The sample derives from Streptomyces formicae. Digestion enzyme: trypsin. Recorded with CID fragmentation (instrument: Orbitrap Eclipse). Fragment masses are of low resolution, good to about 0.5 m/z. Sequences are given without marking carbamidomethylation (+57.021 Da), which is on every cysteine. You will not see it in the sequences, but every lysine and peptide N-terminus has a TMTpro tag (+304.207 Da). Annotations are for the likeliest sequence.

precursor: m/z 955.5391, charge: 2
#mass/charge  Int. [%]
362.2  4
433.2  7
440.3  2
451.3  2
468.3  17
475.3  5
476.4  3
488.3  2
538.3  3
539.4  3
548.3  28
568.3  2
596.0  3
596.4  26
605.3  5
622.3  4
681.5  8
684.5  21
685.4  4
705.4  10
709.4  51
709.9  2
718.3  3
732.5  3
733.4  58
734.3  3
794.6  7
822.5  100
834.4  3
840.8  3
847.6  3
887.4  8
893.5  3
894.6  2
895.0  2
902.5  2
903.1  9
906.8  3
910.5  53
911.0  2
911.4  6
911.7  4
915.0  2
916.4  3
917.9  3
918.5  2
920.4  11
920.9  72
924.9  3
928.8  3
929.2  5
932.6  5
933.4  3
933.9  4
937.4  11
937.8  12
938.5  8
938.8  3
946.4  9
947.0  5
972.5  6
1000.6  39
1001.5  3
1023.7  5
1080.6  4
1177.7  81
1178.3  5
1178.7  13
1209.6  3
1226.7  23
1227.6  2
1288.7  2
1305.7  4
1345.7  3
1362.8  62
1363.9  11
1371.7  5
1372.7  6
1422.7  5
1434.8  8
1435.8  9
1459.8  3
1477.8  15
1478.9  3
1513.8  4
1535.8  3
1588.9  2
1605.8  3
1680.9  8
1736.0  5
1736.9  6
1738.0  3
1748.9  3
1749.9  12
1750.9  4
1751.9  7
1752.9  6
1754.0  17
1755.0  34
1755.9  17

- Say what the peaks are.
  m/z 488.3: y4
m/z 684.5: y6 +PV
m/z 910.5: y8 +PE
m/z 1023.7: y9 +L
m/z 1177.7: y11 +PG
m/z 1362.8: y13 +GQ
m/z 1477.8: y14 +D
m/z 433.2: b1 +Q
m/z 548.3: b2 +D
m/z 605.3: b3 +G
m/z 733.4: b4 +Q
m/z 887.4: b6 +PG
m/z 1000.6: b7 +L
m/z 1226.7: b9 +PE
m/z 1422.7: b11 +PV
m/z 1535.8: b12 +L
m/z 1736.0: b14 +TV
m/z 893.5: y8-NH3
m/z 1288.7: y12-NH3
m/z 1459.8: y14-H2O
m/z 1209.6: b9-NH3
m/z 705.4: a4
m/z 946.4: prec-H2O^2+
m/z 685.4: y6 M+1
m/z 734.3: b4 M+1
m/z 1001.5: b7 M+1
m/z 1227.6: b9 M+1
m/z 1363.9: y13 M+1
m/z 1478.9: y14 M+1
m/z 1736.9: b14 M+1

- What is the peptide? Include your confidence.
  QDGQPGLPEPVLTVR
Chance of being right: 99%

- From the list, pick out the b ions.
  b1, b2, b3, b4, b6, b7, b9, b11, b12 and b14.

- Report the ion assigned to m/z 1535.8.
  m/z 1535.8 is assigned as b12, that is, the first 12 residues (QDGQPGLPEPVL), charge 1+.

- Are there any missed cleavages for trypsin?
  No site was missed.